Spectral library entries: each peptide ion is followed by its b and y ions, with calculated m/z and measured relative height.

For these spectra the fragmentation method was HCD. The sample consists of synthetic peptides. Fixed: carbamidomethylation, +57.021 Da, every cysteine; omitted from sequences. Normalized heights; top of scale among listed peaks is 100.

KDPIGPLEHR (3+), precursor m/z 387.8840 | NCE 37
[
- [156.593,5] <y2++>
- [175.119,88] <y1>
- [244.129,24] <b2>
- [312.178,100] <y2>
- [326.182,14] <y5++>
- [341.182,17] <b3>
- [354.693,6] <y6++>
- [441.220,54] <y3>
- [454.266,3] <b4>
- [494.267,13] <b9++>
- [511.287,35] <b5>
- [554.305,52] <y4>
- [651.357,21] <y5>
- [708.379,66] <y6>
- [821.463,15] <y7>
]

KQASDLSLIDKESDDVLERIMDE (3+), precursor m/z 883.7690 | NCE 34
[
- [148.060,60] <y1>
- [257.161,45] <b2>
- [263.087,45] <y2>
- [328.198,30] <b3>
- [394.128,15] <y3>
- [415.230,10] <b4>
- [507.212,10] <y4>
- [530.257,55] <b5>
- [643.341,45] <b6>
- [663.313,70] <y5>
- [664.856,50] <b12++>
- [708.372,10] <b13++>
- [730.373,50] <b7>
- [765.886,30] <b14++>
- [789.869,55] <y13++>
- [792.356,65] <y6>
- [823.399,30] <b15++>
- [843.457,95] <b8>
- [847.383,25] <y14++>
- [872.934,15] <b16++>
- [903.925,20] <y15++>
- [905.440,100] <y7>
- [956.541,50] <b9>
- [960.467,20] <y16++>
- [1003.983,30] <y17++>
- [1004.508,100] <y8>
- [1060.525,30] <y18++>
- [1071.568,50] <b10>
- [1119.535,80] <y9>
- [1161.554,25] <y20++>
- [1197.073,70] <y21++>
- [1234.562,40] <y10>
- [1261.102,15] <y22++>
- [1321.594,80] <y11>
- [1450.637,40] <y12>
- [1578.732,10] <y13>
]

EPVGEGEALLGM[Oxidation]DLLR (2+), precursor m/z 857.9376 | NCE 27
[
- [175.119,12] <y1>
- [227.103,5] <b2>
- [288.203,8] <y2>
- [326.171,4] <b3>
- [383.193,5] <b4>
- [401.287,9] <y3>
- [512.235,8] <b5>
- [516.314,11] <y4>
- [569.257,3] <b6>
- [602.324,2] <y11++>
- [663.349,9] <y5>
- [666.845,2] <y12++>
- [695.356,11] <y13++>
- [698.299,6] <b7>
- [720.371,100] <y6>
- [744.890,7] <y14++>
- [769.336,5] <b8>
- [793.416,14] <y15++>
- [833.455,70] <y7>
- [882.420,5] <b9>
- [946.539,43] <y8>
- [995.504,7] <b10>
- [1017.576,49] <y9>
- [1146.619,14] <y10>
- [1203.640,63] <y11>
- [1332.683,6] <y12>
- [1389.704,27] <y13>
- [1488.773,7] <y14>
]

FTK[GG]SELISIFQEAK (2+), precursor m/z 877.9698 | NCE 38
[
- [147.113,31] <y1>
- [218.150,42] <y2>
- [249.123,15] <b2>
- [347.193,33] <y3>
- [475.251,39] <y4>
- [491.261,25] <b3>
- [578.293,6] <b4>
- [622.320,89] <y5>
- [735.404,22] <y6>
- [804.436,8] <y13++>
- [822.436,100] <y7>
- [935.520,43] <y8>
- [1048.604,35] <y9>
- [1177.646,29] <y10>
- [1264.678,59] <y11>
]

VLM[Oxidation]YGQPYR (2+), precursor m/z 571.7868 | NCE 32
[
- [175.119,13] <y1>
- [213.160,33] <b2>
- [338.182,3] <y2>
- [360.195,19] <b3>
- [435.235,53] <y3>
- [465.711,11] <y7++>
- [522.253,7] <y8++>
- [563.294,11] <y4>
- [620.315,64] <y5>
- [783.378,100] <y6>
- [930.414,44] <y7>
- [1043.498,4] <y8>
]

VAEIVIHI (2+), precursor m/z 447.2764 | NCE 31
[
- [132.102,3] <y1>
- [171.113,47] <b2>
- [269.161,100] <y2>
- [300.155,10] <b3>
- [382.245,27] <y3>
- [413.239,18] <b4>
- [481.313,23] <y4>
- [594.397,19] <y5>
- [723.440,20] <y6>
- [794.477,25] <y7>
]

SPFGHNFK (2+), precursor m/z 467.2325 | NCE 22
[
- [147.113,9] <y1>
- [185.092,30] <b2>
- [294.181,6] <y2>
- [332.160,11] <b3>
- [375.190,50] <y6++>
- [389.182,5] <b4>
- [408.224,9] <y3>
- [423.716,100] <y7++>
- [526.241,4] <b5>
- [545.283,11] <y4>
- [602.305,47] <y5>
- [640.284,5] <b6>
- [749.373,66] <y6>
- [787.352,11] <b7>
- [846.426,3] <y7>
]

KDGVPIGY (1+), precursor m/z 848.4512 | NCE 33
[
- [182.081,4] <y1>
- [239.103,4] <y2>
- [244.129,39] <b2>
- [301.151,3] <b3>
- [352.187,12] <y3>
- [400.219,26] <b4>
- [449.239,100] <y4>
- [497.272,4] <b5>
- [548.308,2] <y5>
- [610.356,15] <b6>
- [667.377,5] <b7>
]

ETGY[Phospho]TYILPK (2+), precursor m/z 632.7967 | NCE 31
[
- [147.113,12] <y1>
- [231.098,5] <b2>
- [244.166,100] <y2>
- [357.250,48] <y3>
- [470.334,8] <y4>
- [517.752,11] <y8++>
- [531.149,1] <b4>
- [568.275,6] <y9++>
- [633.397,13] <y5>
- [734.445,24] <y6>
- [795.260,2] <b6>
- [908.344,2] <b7>
- [977.474,8] <y7>
- [1034.496,23] <y8>
- [1135.543,1] <y9>
]

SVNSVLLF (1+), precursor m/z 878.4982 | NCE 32
[
- [166.086,6] <y1>
- [187.108,45] <b2>
- [279.170,18] <y2>
- [301.151,100] <b3>
- [388.183,61] <b4>
- [487.251,29] <b5>
- [600.335,16] <b6>
]